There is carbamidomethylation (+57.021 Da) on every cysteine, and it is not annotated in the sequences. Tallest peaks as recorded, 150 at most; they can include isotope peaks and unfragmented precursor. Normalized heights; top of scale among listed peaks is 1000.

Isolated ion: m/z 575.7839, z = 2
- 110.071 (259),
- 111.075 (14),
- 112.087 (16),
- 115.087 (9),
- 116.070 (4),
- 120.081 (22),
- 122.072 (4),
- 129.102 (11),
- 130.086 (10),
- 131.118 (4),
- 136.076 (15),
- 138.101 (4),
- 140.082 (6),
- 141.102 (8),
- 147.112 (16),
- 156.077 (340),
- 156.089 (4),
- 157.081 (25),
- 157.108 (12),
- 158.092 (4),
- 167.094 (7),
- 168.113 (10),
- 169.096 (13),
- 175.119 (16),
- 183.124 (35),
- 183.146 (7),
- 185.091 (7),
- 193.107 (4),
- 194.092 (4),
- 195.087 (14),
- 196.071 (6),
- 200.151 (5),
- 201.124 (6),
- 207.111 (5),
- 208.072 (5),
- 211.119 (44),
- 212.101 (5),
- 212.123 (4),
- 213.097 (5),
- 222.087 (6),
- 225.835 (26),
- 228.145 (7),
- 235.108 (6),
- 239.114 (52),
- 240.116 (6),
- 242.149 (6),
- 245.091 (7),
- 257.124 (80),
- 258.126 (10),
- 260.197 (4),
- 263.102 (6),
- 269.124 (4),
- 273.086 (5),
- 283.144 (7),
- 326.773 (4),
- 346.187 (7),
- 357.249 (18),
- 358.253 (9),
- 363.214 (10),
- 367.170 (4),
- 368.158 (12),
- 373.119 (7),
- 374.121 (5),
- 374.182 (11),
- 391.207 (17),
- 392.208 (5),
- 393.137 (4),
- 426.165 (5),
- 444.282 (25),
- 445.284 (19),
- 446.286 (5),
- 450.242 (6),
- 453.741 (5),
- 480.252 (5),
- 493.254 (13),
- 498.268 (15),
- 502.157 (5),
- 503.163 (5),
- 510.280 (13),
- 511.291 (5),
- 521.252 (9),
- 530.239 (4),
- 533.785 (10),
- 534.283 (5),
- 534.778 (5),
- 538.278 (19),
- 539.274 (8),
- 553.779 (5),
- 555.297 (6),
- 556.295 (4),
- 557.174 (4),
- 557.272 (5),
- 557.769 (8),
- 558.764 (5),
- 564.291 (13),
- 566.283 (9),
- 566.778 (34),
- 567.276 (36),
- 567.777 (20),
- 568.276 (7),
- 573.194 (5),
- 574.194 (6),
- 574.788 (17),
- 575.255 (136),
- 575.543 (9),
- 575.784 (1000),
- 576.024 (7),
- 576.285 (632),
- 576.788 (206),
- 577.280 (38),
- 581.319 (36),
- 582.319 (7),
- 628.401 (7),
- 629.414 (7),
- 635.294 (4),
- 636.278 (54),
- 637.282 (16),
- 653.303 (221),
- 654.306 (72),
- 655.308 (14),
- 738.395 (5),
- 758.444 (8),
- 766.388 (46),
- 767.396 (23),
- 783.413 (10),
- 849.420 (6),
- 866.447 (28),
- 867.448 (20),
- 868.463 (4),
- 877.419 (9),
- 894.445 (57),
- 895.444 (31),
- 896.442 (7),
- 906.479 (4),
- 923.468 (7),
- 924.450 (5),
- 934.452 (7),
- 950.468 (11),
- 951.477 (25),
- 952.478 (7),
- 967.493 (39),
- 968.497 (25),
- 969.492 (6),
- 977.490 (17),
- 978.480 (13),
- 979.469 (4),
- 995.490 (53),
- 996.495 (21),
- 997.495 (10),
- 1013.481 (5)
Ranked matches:
* RAYFDLQTH: almost certain
Chemical formula: C52H75N15O15
Calculated mass: 1149.5567 Da
Error: -3.0 ppm
Bonds covered: 7 of 8
Taxon: Homo sapiens
Specificity: one end was not made by the enzyme
Order not fixed by the main ion series: R1-A2
Fragment ions:
  110.071 imm H
  111.075 imm H isotope
  112.087 imm R-NH3
  120.081 imm F
  136.076 imm Y
  156.077 y1
  157.081 y1 isotope
  200.151 a2
  207.111 int(AY-CO)
  211.119 b2-NH3
  212.123 b2-NH3 isotope
  228.145 b2
  235.108 int(AY)
  239.114 y2-H2O
  240.116 y2-H2O isotope
  242.149 int(LQ)
  257.124 y2
  258.126 y2 isotope
  263.102 int(FD)
  363.214 a3
  367.170 y3-H2O
  368.158 y3-NH3
  374.182 b3-NH3
  391.207 b3
  392.208 b3 isotope
  426.165 int(YFD)
  480.252 y4-H2O
  498.268 y4
  510.280 a4
  521.252 b4-NH3
  538.278 b4
  566.778 prec-H2O 2+
  567.276 prec-NH3 2+
  567.777 prec-NH3 2+ isotope
  568.276 prec-NH3 2+ 2nd isotope
  575.784 prec 2+
  576.285 prec 2+ isotope
  576.788 prec 2+ 2nd isotope
  635.294 b5-H2O
  636.278 b5-NH3
  637.282 b5-NH3 isotope
  653.303 b5
  654.306 b5 isotope
  655.308 b5 2nd isotope
  738.395 a6
  766.388 b6
  767.396 b6 isotope
  866.447 a7
  867.448 a7 isotope
  877.419 b7-NH3
  894.445 b7
  895.444 b7 isotope
  896.442 b7 2nd isotope
  967.493 a8
  968.497 a8 isotope
  977.490 b8-H2O
  995.490 b8
  996.495 b8 isotope
  997.495 b8 2nd isotope

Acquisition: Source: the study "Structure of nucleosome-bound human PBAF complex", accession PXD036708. The sample is from Homo sapiens. Recorded for this sample: strain: Expi293F; material: purified recombinant PBAF complex bound to acetylated nucleosome; treatment: DSS cross-linking with ADP-BeF3. Proteolytic enzyme: trypsin. The spectra come from Q Exactive, and fragmentation was by HCD.